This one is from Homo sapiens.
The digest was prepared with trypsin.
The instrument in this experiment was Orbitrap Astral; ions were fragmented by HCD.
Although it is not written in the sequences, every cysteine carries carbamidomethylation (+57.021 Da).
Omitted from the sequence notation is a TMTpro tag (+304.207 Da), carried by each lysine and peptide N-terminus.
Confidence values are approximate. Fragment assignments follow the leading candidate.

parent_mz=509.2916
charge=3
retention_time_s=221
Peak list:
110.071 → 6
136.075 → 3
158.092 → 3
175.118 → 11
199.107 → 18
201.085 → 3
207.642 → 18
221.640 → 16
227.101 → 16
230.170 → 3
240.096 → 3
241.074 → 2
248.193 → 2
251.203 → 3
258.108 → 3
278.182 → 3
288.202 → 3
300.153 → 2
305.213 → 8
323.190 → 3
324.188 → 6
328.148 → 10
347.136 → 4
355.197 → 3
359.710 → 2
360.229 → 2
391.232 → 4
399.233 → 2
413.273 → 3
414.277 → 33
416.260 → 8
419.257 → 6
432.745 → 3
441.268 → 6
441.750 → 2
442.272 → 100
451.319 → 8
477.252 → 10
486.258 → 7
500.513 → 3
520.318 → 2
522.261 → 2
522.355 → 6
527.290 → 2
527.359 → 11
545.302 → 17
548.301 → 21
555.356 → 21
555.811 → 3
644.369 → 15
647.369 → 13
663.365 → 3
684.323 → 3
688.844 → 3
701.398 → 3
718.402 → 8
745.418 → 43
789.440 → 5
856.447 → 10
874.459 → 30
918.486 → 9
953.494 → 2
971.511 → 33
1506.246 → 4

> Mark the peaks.
175.118 [y1] | 288.202 [y2] | 416.260 [y3] | 545.302 [y4] | 644.369 [y5] | 745.418 [y6] | 874.459 [y7] | 971.511 [y8] | 486.258 [y8^2] | 442.272 [b1] | 221.640 [b1^2] | 555.356 [b2] | 278.182 [b2^2] | 391.232 [b4^2] | 441.750 [b5^2] | 555.811 [b7^2] | 158.092 [y1-NH3] | 399.233 [y3-NH3] | 527.290 [y4-H2O] | 856.447 [y7-H2O] | 953.494 [y8-H2O] | 477.252 [y8-H2O^2] | 432.745 [b5-H2O^2] | 414.277 [a1] | 527.359 [a2] | 199.107 [internal-PE-CO] | 227.101 [internal-PE] | 240.096 [internal-EQ-H2O] | 258.108 [internal-EQ] | 328.148 [internal-PET] | 110.071 [Imm-H] | 305.213 [cleaved tag]

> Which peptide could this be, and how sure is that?
* HLPETVEQLR | 0.99

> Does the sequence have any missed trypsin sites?
It has none.

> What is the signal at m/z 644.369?
The signal at m/z 644.369 is annotated y5: the last 5 residues (VEQLR), charge 1+.

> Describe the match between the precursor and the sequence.
Theoretical m/z 509.2934; mass error -3.6 ppm.